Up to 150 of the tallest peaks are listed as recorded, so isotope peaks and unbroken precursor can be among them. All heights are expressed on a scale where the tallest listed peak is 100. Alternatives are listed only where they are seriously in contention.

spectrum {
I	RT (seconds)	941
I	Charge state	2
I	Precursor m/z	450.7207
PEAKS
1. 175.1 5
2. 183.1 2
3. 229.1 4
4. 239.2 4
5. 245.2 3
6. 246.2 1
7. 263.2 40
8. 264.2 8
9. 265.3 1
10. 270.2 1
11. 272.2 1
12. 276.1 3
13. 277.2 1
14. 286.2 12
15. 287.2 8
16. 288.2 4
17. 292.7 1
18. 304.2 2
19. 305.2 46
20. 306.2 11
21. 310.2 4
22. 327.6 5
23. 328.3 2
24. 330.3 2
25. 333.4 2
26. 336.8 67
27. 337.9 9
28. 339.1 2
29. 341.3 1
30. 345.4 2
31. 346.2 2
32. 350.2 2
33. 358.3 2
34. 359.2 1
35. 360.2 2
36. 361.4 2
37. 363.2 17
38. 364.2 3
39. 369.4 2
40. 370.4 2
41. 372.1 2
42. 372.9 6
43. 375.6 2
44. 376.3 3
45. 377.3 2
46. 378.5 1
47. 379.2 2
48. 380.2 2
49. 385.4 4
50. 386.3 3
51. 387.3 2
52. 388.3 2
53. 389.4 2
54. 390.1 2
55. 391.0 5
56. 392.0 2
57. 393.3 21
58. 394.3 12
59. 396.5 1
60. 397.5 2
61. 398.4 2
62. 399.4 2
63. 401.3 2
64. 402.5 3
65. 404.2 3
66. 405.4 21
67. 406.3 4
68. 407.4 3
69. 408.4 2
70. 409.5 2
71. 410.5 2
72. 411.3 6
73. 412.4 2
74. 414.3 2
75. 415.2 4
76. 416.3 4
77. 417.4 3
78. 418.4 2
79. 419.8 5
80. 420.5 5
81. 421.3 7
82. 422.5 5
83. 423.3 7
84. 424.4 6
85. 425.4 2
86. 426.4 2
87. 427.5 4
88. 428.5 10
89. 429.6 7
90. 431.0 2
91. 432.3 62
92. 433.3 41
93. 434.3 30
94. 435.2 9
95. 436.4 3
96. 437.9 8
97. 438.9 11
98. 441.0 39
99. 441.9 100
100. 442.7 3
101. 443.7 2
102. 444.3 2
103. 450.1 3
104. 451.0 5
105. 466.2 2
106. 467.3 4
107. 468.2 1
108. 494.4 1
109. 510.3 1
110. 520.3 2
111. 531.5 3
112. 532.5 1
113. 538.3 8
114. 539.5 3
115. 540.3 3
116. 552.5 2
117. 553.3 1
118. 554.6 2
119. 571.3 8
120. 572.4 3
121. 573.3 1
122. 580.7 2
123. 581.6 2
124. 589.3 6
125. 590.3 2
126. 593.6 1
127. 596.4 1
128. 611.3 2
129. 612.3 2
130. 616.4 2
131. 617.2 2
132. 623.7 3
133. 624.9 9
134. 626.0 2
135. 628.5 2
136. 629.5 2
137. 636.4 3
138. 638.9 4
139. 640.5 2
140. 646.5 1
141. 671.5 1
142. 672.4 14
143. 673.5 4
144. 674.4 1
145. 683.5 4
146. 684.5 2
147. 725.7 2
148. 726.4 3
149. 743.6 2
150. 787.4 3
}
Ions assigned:
175.1	y_1
306.2	y_2
363.2	y_3
434.3	y_4
571.3	y_5
286.2	y_5++
672.4	y_6
336.8	y_6++
787.4	y_7
229.1	b_2
330.3	b_3
467.3	b_4
538.3	b_5
726.4	b_7
346.2	y_3-NH3
441.9	parent-H2O++
364.2	y_3 isotope
435.2	y_4 isotope
468.2	b_4 isotope
539.5	b_5 isotope
572.4	y_5 isotope
673.5	y_6 isotope
Peptide: LDTHAGMR
Est. probability: 0.99
Next best: none
Modified residues: none | Calculated mass: 899.4283 Da | Mass error: -1.7 ppm | Intensity explained: 33% | Bonds covered: 7 of 7 | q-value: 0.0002 | Order not shown by the fragments: none

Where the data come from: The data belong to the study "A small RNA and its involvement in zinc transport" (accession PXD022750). This one is from Haloferax volcanii. Conditions of this sample: strain: H66; genotype: wild type; material: cells; extract: cytosolic fraction; medium: Hv-Ca medium with uracil; time: exponential phase (OD650 0.6-0.74). The proteins were cleaved with trypsin. Setup: LTQ Orbitrap Velos, CID. Fragment masses are of low resolution, good to about 0.5 m/z.